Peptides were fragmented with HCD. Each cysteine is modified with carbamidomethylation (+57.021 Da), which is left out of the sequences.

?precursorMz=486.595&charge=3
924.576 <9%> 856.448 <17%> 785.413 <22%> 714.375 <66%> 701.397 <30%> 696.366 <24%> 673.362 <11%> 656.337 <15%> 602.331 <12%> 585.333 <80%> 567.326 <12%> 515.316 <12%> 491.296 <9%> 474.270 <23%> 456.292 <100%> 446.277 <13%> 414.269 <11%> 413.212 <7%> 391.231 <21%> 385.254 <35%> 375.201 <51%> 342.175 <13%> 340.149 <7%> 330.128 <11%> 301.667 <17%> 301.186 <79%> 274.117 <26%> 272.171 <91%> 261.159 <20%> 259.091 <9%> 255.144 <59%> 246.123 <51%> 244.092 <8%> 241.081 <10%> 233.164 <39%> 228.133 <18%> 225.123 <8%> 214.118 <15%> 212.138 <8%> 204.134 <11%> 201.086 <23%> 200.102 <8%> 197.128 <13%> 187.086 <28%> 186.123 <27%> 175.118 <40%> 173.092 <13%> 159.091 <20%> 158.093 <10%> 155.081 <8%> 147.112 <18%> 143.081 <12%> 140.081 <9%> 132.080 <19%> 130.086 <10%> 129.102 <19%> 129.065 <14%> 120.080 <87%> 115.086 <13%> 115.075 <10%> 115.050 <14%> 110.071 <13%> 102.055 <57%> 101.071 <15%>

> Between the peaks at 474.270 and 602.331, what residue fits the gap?
The match is glutamine (Q): gap 128.061, residue mass 128.059.

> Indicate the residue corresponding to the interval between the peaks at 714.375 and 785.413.
The difference is 71.038, which corresponds to alanine (A), residue mass 71.037.

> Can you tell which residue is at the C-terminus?
Arginine [R].

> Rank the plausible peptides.
FLNVQAAEEALPR (0.99)

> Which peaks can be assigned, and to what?
456.29  y4
272.17  y2
120.08  imm. F
585.33  y5
714.38  y6
255.14  y2-NH3
102.06  imm. E
375.20  b3
175.12  y1
233.16  a2
385.25  y3
186.12  internal NV-CO
696.37  y6-H2O
474.27  b4
201.09  internal AE
785.41  y7
261.16  b2
228.13  internal LN
856.45  y8
214.12  internal NV
101.07  imm. Q
656.34  b6-NH3
342.18  internal NVQ
115.09  internal AA-CO
446.28  a4
173.09  internal AE-CO
567.33  y5-H2O
602.33  b5
143.08  internal AA
330.13  internal AEE
673.36  b6
241.08  internal EE-H2O
158.09  y1-NH3
259.09  internal EE
200.10  internal QA
413.21  internal NVQA